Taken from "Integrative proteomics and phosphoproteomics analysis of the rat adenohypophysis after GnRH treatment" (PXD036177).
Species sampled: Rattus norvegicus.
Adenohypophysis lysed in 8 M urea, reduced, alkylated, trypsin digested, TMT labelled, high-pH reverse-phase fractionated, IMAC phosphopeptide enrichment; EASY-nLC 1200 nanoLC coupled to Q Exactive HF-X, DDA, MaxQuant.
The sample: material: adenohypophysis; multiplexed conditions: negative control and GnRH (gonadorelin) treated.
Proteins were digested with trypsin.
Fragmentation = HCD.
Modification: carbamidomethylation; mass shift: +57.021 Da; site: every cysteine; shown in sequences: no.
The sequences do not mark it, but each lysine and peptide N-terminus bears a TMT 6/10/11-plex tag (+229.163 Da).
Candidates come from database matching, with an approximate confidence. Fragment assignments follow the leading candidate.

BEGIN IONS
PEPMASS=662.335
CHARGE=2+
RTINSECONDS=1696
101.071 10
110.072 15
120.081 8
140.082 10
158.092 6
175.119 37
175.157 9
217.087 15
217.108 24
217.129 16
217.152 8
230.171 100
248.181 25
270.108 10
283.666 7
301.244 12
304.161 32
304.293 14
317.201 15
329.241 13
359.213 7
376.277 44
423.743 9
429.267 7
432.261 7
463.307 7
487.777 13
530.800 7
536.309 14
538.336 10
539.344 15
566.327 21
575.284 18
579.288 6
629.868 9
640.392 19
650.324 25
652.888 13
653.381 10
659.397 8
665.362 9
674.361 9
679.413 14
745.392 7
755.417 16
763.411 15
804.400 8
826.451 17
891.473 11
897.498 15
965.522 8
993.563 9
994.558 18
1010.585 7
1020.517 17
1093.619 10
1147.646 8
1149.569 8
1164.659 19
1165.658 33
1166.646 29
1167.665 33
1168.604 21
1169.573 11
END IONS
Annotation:
Q immonium: 101.071
y1-NH3: 158.092
y1: 175.119
whole tag: 230.171
y2: 304.161
b1: 317.201
b3: 579.288
b4: 650.324
y5: 674.361
y6: 745.392
b5: 763.411
b6: 891.473
b7: 1020.517
b8: 1149.569
Suggested sequence: SMMALQEER (very high)
Mods: only the fixed ones
Molecular formula: C51[13C]4H95N14[15N]O18S2
Calculated mass: 1322.6525 Da
Precursor neutral mass: 1322.655 Da
Residues the ladder does not order: none